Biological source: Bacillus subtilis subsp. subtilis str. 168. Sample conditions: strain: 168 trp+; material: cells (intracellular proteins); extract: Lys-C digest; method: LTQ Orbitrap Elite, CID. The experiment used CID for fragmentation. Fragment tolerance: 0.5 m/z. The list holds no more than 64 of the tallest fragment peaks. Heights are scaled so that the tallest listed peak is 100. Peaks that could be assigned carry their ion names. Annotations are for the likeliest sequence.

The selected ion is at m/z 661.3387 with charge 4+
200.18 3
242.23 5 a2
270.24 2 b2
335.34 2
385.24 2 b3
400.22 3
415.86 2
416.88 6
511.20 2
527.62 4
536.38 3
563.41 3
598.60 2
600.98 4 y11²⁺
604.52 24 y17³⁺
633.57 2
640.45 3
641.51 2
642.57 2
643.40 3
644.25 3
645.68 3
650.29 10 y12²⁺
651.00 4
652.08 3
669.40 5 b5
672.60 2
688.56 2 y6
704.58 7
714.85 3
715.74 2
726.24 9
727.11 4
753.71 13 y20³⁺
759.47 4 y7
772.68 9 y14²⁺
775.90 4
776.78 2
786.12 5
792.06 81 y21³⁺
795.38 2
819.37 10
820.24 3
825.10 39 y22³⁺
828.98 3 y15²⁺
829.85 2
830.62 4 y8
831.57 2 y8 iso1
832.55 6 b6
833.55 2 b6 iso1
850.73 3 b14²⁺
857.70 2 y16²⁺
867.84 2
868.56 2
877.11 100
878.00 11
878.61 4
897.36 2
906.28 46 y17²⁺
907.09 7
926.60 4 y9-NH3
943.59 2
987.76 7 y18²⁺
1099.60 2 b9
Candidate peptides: {"(+57.02)-IVDFHYPGLDEVEQLAAHVTGFK": 0.80}